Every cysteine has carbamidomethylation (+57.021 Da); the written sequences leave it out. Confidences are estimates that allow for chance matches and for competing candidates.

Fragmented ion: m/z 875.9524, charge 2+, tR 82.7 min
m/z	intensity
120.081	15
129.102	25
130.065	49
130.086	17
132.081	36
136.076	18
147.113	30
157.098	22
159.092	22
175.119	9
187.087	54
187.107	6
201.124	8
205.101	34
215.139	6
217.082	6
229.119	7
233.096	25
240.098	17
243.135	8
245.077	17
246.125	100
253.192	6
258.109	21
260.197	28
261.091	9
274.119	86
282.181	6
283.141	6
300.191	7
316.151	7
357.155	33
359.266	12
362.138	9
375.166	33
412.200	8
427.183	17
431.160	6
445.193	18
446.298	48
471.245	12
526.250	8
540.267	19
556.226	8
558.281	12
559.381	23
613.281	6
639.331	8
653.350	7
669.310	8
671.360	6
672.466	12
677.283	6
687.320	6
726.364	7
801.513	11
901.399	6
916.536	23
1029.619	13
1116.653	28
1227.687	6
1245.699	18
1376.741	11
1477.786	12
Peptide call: SWTMESLDELLSVIK [99%]
Modified residues: none | Chemical formula: C78H127N17O26S | Mass error: +2.5 ppm | Intensity explained: 67% | Bonds covered: 13 of 14 | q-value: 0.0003 | From protein: Uncharacterized protein (TDE_2150, Q73KR7) | Residues: 218-232 | Observed mass: 1749.890 Da | Stretches of unproven order: S1-W2
Peak identities: 129.102 y1-H2O+ | 130.086 y1-NH3+ | 147.113 y1+ | 159.092 imm. W | 187.107 int(SV) | 201.124 int(SL) | 205.101 int(TM-CO) | 215.139 int(EL-CO) | 217.082 int(ES) | 229.119 int(LD) | 233.096 int(TM) | 243.135 int(EL) | 245.077 int(DE) | 246.125 a2+ | 260.197 y2+ | 261.091 int(ME) | 274.119 b2+ | 282.181 int(LSV-H2O) | 300.191 int(LSV) | 316.151 int(SLD) | 357.155 b3-H2O+ | 359.266 y3+ | 362.138 int(TME) | 375.166 b3+ | 445.193 int(ESLD) | 446.298 y4+ | 471.245 int(LDEL) | 559.381 y5+ | 672.466 y6+ | 801.513 y7+ | 916.536 y8+ | 1029.619 y9+ | 1116.653 y10+ | 1227.687 y11-H2O+ | 1245.699 y11+ | 1376.741 y12+ | 1477.786 y13+

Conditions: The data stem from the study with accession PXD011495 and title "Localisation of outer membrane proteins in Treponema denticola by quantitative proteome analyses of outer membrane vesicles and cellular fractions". Organism of origin: Treponema denticola ATCC 35405. The peptides come from proteins digested with trypsin. These are HCD spectra acquired on Q Exactive.